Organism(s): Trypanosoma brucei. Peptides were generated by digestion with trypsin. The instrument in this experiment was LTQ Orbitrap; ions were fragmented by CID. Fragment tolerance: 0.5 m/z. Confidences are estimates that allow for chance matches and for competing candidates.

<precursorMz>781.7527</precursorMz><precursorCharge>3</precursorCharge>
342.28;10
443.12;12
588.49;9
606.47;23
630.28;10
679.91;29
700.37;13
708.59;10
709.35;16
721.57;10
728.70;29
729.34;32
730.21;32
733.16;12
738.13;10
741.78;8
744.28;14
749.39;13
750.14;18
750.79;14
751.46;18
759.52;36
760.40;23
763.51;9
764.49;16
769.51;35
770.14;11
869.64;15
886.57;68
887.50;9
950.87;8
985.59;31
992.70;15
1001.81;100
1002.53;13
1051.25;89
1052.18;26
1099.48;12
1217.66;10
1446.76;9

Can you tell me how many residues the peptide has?
Number of residues: 21.

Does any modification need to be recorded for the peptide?
No, there is none to report.

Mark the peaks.
y8 (886.57), y9 +V (985.59), y14 (1446.76), y17(2+) +YYK (950.87), y18(2+) +T (1001.81), y19(2+) +V (1051.25), b3 +NKV (342.28), b6 +TYY (769.51), b12(2+) (679.91), b13(2+) +V (729.34), b19(3+) (700.37), b20(2+) +V (1099.48), b20(3+) (733.16), b5-H2O (588.49), b6-H2O (751.46), b5 or b11(2+) (606.47), b18(2+) or y18-H2O(2+) (992.70), y8 iso1 (887.50)

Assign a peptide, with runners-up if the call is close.
NKVTYYKGEAGFVTPNTLNVK
Assignment confidence: 0.99

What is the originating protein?
Dihydrolipoyl dehydrogenase (Q04933), residues 115 to 135.